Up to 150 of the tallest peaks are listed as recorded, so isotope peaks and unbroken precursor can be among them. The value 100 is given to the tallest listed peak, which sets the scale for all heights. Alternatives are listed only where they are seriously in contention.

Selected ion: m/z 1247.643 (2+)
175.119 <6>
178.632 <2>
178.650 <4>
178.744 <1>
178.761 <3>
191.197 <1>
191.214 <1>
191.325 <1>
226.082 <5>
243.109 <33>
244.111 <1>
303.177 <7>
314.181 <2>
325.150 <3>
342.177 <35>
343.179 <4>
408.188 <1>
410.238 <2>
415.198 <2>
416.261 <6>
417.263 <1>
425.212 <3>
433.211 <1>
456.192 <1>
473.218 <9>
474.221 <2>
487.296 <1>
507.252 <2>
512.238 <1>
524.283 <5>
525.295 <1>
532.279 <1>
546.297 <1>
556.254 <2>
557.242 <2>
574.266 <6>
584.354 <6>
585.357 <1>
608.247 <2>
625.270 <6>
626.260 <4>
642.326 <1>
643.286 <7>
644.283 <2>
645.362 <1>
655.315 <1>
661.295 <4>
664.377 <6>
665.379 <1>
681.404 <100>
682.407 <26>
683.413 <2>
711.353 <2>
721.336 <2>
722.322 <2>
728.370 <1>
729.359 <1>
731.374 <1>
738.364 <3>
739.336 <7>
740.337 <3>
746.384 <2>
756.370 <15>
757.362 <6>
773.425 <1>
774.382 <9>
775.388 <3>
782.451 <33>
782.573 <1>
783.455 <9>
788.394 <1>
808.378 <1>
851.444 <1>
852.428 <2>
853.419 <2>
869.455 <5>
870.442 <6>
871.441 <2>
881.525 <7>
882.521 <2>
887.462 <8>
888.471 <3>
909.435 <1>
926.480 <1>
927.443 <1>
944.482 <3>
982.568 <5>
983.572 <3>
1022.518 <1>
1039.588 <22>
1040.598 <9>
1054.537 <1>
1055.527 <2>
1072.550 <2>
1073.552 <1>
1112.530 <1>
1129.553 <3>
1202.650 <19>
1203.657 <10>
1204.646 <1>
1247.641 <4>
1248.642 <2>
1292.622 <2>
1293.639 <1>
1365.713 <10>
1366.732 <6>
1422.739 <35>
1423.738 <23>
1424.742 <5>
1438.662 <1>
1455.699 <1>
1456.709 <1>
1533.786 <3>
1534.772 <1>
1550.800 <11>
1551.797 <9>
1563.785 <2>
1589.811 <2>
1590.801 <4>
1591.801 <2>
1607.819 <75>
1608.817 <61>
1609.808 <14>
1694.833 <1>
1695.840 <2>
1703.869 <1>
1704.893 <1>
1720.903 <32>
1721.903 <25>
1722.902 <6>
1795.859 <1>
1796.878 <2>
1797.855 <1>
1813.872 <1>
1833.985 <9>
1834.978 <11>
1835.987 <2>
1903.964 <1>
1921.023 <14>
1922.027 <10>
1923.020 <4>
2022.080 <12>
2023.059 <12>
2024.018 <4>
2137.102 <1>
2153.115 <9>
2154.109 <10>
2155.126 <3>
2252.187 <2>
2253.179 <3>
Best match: NQVMTSLIGQGYYGTVTPPAIQR
Confidence: 0.99
Modifications: none | Calculated mass: 2493.2686 Da | Explained intensity: 88% | Backbone bonds with an ion: 21 of 22 | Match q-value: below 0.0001 | Source protein: Glycine dehydrogenase (decarboxylating) (gcvP, A1B4J2) | Location: 78-100
Assignments: 681.404 y6, 1607.819 y15, 1608.817 y15 iso1, 342.177 b3, 1422.739 y13, 243.109 b2, 782.451 y7, 1720.903 y16, 682.407 y6 iso1, 1721.903 y16 iso1, 1423.738 y13 iso1, 1039.588 y10, 1202.650 y11, 756.370 b7-H2O, 1609.808 y15 iso2, 1921.023 y18, 2022.080 y19, 1550.800 y14, 1834.978 y17 iso1, 2154.109 y20 iso1, 1365.713 y12, 1922.027 y18 iso1, 1203.657 y11 iso1, 2153.115 y20, 774.382 b7, 1040.598 y10 iso1, 783.455 y7 iso1, 1833.985 y17, 473.218 b4, 1551.797 y14 iso1, 887.462 b8, 303.177 y2, 881.525 y8, 643.286 b6-H2O, 574.266 b5, 757.362 b7-NH3, 870.442 b8-NH3, 416.261 y3, 664.377 y6-NH3, 584.354 y5, 1722.902 y16 iso2, 175.119 y1, 226.082 b2-NH3, 982.568 y9, 869.455 b8-H2O, 1424.742 y13 iso2, 1923.020 y18 iso2, 1590.801 y15-NH3, 661.295 b6, 343.179 b3 iso1, 1247.641 precursor++, 1129.553 b11, 888.471 b8 iso1, 1533.786 y14-NH3, 983.572 y9 iso1, 325.150 b3-NH3, 775.388 b7 iso1, 2155.126 y20 iso2, 2253.179 y21 iso1, 944.482 b9, 882.521 y8 iso1, 1835.987 y17 iso2, 746.384 a7, 1591.801 y15-NH3 iso1, 556.254 b5-H2O, 871.441 b8-NH3 iso1, 2252.187 y21, 683.413 y6 iso2, 557.242 b5-NH3, 1292.622 b12, 474.221 b4 iso1, 1072.550 b10, 314.181 a3, 1055.527 b10-NH3, 410.238 internal PAIQ, 1589.811 y15-H2O, 1054.537 b10-H2O, 244.111 b2 iso1, 1813.872 b17, 1456.709 b13 iso1, 1703.869 y16-NH3, 1795.859 b17-H2O, 1073.552 b10 iso1, 487.296 y4, 926.480 b9-H2O, 1438.662 b13-NH3, 456.192 b4-NH3, 665.379 y6-NH3 iso1, 585.357 y5 iso1, 1694.833 b16-H2O, 433.211 internal MTSL, 1455.699 b13, 1112.530 b11-NH3, 417.263 y3 iso1

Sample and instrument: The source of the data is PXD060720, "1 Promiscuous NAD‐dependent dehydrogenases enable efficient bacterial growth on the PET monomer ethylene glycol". Source organism: Paracoccus denitrificans SD1. Sample conditions: material: cells. The digestion used trypsin. Instrument and fragmentation method: Orbitrap Exploris 480, HCD.